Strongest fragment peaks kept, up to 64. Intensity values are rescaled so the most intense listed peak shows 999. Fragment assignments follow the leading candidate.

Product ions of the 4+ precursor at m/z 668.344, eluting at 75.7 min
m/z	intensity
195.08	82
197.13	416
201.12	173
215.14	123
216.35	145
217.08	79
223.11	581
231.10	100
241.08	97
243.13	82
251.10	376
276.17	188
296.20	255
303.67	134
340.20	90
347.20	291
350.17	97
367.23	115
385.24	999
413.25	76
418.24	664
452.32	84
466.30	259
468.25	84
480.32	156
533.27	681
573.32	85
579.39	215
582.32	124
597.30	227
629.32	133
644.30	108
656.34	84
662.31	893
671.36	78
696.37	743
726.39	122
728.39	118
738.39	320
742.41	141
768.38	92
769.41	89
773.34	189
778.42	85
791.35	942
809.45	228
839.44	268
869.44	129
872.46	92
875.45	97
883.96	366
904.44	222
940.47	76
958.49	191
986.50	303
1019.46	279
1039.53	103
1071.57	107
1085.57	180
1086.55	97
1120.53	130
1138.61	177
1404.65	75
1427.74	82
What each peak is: b2-NH3 at 195.08, int. IT-H2O at 197.13, int. VT at 201.12, int. IT at 215.14, int. TD at 217.08, int. TE at 231.10, int. IE at 243.13, y2 at 276.17, b3 at 340.20, y3 at 347.20, int. AVIT at 385.24, int. VKGQ at 413.25, y4 at 418.24, y5 at 533.27, int. PKGEAV at 582.32, b6 at 597.30, y6-H2O at 644.30, y6 at 662.31, b7 at 696.37, b14 2+ at 726.39, y7-H2O at 773.34, y7 at 791.35, b8 at 809.45, b17-NH3 2+ at 875.45, b17 2+ at 883.96, y8 at 904.44, y9 at 1019.46, b10 at 1039.53, y10 at 1120.53, b11 at 1138.61, y13 at 1404.65
Proposed sequence: NPKGEAVITEVKGQVTDIEEDAATR (very strong)
Calculated monoisotopic mass: 2669.3508 Da
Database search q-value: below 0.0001
Protein's organism: Streptococcus mutans
Precursor neutral mass: 2669.347 Da
Order not fixed by the main ion series: N1-K3, G4-A6, T9-E10, G13-Q14, T24-R25
Apparently also in the isolation window: SYVFTPYTMVK/2 at m/z 668.33, with b2 at 251.10, b3 at 350.17, y6 at 738.39, y7 at 839.44, y8 at 986.50, y9 at 1085.57

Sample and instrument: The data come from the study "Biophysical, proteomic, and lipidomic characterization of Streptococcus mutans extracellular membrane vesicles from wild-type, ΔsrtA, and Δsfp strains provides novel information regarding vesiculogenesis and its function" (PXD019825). Sample: Streptococcus mutans serotype C. Recorded for this sample: material: cytoplasmic membrane; medium: Terleckyj defined medium; genotype: wild type. Digested with trypsin. Recorded on Q Exactive HF.